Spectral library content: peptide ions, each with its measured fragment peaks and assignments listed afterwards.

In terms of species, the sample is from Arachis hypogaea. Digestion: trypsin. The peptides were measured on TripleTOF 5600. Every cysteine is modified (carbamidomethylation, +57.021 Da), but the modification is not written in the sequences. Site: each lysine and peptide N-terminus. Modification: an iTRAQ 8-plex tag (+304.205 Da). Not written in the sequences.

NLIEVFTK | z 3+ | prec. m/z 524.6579
102.05 5
136.07 5
141.09 8
143.10 12
145.10 16
147.10 11
153.10 10
159.09 6
175.12 9
176.10 7
201.12 7
201.18 38
203.18 14
211.14 5
219.19 23
221.19 11
305.21 15
376.25 7
387.27 6
391.25 7 a1
418.26 8
418.30 17
419.25 100 b1
451.32 32 y1
451.34 11
486.34 5
504.34 33 a2
532.34 89 b2
533.33 6
533.35 7
546.35 5
552.36 27 y2
552.39 13
645.42 14 b3
645.44 22
699.43 21 y3
774.48 62 b4
785.49 5
873.56 11
927.56 7 y5
Estimated probability: 99%

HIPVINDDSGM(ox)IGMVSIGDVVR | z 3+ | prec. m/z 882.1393
136.07 28
141.09 19
145.10 26
169.13 33
175.12 26 y1
201.17 21
201.19 21
219.18 21
219.20 24
305.20 23
373.26 37 y3
404.28 19
414.28 32 a1
419.26 24
442.26 64
442.27 76 b1
454.21 18
491.28 30
527.38 28 a2
545.30 33 y5
555.34 23
555.36 100 b2
604.84 21 b8²⁺
639.33 19 b9-H2O²⁺
719.40 25
719.42 42
723.48 24
745.43 52 y7
794.39 31
844.50 35 y8
864.57 21 b5
907.47 29
984.55 50
1032.58 28
1033.57 30
1145.65 19 y11
1146.62 21
1334.70 32 b10-H2O
1352.72 21 b10
1763.90 23
Estimated probability: 95%

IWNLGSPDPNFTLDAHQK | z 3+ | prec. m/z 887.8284
110.07 22
143.09 19
145.10 22
147.10 16
147.11 13
159.09 16
163.10 11
167.08 11
191.10 13
201.18 42
212.10 27
213.08 18
219.19 29
305.21 19
390.30 15 a1
418.29 100 b1
451.31 30 y1
451.33 31
451.34 12
562.36 22 y2-NH3
579.37 16 y2
579.40 15
604.39 12
716.42 15
716.44 16 y3
718.40 20
718.42 26 b3
787.49 19
803.51 12 a4
831.50 14 b4
831.53 13
902.52 19
975.54 21 b6
975.58 20
1116.65 20 y7
1187.69 17
1188.67 20
1474.82 24 y10
1474.86 12
2660.50 22
Estimated probability: 99%

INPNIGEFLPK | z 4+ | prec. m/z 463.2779
130.07 28
139.08 20
141.09 32
143.10 25
145.10 25
149.11 21
187.07 21
191.11 45
201.17 29
203.18 21
205.18 20
212.10 29
219.19 36
223.19 18
280.16 36
305.20 46
305.21 45 cleaved tag
305.23 25
390.30 30 a1
418.29 86 b1
418.31 25
451.31 77
451.32 66 y1
490.24 19
532.31 27
532.33 100 b2
532.35 95
548.36 78
548.36 84 y2
548.39 57
619.31 20
698.41 20
743.41 20
743.45 27
856.51 21 b5
856.53 23
873.52 88
913.56 25 b6
1042.57 20 b7
1042.62 23
Estimated probability: 99%